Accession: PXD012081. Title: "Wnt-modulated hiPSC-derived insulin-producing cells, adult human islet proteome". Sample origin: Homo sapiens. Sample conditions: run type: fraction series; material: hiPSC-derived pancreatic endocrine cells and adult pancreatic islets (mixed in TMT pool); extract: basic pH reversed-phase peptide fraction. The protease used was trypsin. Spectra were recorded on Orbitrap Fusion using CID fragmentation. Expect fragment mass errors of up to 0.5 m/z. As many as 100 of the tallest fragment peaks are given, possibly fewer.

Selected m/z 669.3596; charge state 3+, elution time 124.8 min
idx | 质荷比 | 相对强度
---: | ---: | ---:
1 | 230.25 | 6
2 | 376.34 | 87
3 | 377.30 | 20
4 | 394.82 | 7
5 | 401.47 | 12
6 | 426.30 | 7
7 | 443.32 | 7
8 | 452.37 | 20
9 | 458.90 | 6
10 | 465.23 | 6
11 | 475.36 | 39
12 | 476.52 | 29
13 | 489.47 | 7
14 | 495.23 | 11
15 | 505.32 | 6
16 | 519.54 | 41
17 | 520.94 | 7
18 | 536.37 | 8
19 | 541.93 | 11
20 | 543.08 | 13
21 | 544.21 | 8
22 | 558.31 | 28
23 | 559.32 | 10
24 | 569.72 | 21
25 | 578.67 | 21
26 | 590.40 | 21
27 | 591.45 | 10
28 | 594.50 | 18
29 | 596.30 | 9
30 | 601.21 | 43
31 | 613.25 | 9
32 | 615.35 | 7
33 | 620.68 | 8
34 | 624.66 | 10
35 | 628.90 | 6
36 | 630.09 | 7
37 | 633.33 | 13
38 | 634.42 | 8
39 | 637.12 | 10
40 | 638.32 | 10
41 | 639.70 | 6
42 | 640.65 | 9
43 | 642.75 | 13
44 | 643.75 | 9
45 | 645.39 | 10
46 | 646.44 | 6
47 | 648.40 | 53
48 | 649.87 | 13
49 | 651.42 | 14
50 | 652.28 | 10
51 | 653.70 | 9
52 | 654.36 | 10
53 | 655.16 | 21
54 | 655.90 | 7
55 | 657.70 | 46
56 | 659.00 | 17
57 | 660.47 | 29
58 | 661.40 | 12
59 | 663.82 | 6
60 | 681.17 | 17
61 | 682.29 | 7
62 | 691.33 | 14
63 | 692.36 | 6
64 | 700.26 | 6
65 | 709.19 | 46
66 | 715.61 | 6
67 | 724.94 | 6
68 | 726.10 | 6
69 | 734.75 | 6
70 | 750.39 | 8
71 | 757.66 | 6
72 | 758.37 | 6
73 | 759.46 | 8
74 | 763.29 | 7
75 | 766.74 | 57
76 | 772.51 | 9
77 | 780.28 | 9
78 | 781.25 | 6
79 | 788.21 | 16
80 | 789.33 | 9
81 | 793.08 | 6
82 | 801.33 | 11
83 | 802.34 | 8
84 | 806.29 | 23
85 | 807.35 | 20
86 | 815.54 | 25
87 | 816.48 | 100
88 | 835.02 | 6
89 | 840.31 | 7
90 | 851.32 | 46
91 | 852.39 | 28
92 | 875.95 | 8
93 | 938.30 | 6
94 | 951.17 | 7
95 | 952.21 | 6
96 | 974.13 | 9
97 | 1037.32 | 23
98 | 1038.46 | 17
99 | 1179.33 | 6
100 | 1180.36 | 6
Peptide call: [TMT6plex]-NVDPPVWYDTDVK[TMT6plex]
Conf.: near certain
Modified residues: a TMT 6/10/11-plex tag on the N-terminus and a TMT 6/10/11-plex tag on K13
Theoretical neutral mass: 2005.0562 Da
Share of listed intensity explained: 40%
Bond coverage: 10 of 12
Protein: Protein HID1 (HID1, Q8IV36)
Location: 769-781
Protein's organism: Homo sapiens
Neutral mass: 2005.057 Da
Order not fixed by the main ion series: N1-V2, P5-V6
Identified fragments: 376.34 -> y1; 766.74 -> b11++; 709.19 -> b10++; 851.32 -> b6; 601.21 -> b8++; 519.54 -> b7++; 475.36 -> y2; 558.31 -> b3; 852.39 -> b6 isotope; 1037.32 -> b7; 806.29 -> y5; 655.16 -> b4; 578.67 -> y7++; 590.40 -> y3; 377.30 -> y1 isotope; 1038.46 -> b7 isotope; 691.33 -> y4; 638.32 -> b4-NH3; 559.32 -> b3 isotope; 591.45 -> y3 isotope; 443.32 -> b2; 692.36 -> y4 isotope; 724.94 -> y10++